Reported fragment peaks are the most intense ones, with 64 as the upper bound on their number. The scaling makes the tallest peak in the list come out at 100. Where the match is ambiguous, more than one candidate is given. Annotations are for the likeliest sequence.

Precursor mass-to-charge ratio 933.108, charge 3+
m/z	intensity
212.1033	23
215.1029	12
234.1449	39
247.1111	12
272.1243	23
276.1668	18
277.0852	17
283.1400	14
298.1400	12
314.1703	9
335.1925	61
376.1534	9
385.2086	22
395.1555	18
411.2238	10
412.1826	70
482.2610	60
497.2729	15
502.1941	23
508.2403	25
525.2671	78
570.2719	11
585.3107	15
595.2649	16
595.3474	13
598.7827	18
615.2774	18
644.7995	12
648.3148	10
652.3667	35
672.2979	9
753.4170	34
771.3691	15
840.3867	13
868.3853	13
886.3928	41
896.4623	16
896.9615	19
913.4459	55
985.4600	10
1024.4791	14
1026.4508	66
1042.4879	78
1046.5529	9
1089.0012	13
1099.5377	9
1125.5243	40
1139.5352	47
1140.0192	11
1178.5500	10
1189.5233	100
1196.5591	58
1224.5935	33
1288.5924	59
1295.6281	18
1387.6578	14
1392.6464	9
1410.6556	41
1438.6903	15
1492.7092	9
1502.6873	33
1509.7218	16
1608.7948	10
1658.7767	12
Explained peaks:
- 212.1033: b2
- 215.1029: internal-VD
- 234.1449: y2
- 247.1111: internal-VM[+15.9949]
- 272.1243: internal-GVD
- 277.0852: internal-M[+15.9949]E
- 283.1400: b3
- 298.1400: internal-PAE
- 314.1703: internal-AEL
- 335.1925: y3
- 376.1534: internal-VM[+15.9949]E
- 385.2086: internal-LGVD
- 395.1555: b4-NH3
- 411.2238: internal-PAEL
- 412.1826: b4
- 482.2610: y4
- 497.2729: a5
- 502.1941: internal-PW[+31.9898]GE
- 508.2403: b5-NH3
- 525.2671: b5
- 595.2649: y10^2+
- 595.3474: y5
- 615.2774: internal-PW[+31.9898]GEL
- 644.7995: y11^2+
- 652.3667: y6
- 672.2979: internal-PW[+31.9898]GELG
- 753.4170: y7
- 840.3867: b7
- 913.4459: y8
- 1024.4791: y9-H2O
- 1026.4508: b9
- 1042.4879: y9
- 1125.5243: y10-CH4SO
- 1139.5352: b10
- 1178.5500: b11-H2O
- 1189.5233: y10
- 1196.5591: b11
- 1224.5935: y11-CH4SO
- 1288.5924: y11
- 1295.6281: b12
- 1387.6578: y12
- 1392.6464: b13-H2O
- 1410.6556: b13
- 1438.6903: y13-CH4SO
- 1492.7092: b14-NH3
- 1502.6873: y13
- 1509.7218: b14
- 1608.7948: b15
- 1658.7767: y15
Candidate sequences: {"NPAELPW[+31.9898]GELGVDVVM[+15.9949]EC[+57.0215]TGLFTSK": 0.85, "something unlisted": 0.15}
Chemical formula: C122H189N29O42S2 | Monoisotopic mass: 2796.2986 Da | Precursor neutral mass: 2796.302 Da

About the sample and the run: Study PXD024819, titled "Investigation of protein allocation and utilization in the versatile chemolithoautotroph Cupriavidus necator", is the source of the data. This sample is of Cupriavidus necator H16 origin. Conditions of this sample: strain: H16 (DSM 428); genome: GCA_000009285.2; material: whole cells; setting: chemostat steady state; medium: minimal medium, ammonium limitation (fructose carbon source); dilution rate: 0.25 per hour. Enzyme: trypsin. Peptides were fragmented with HCD and the spectra were recorded on Q Exactive HF.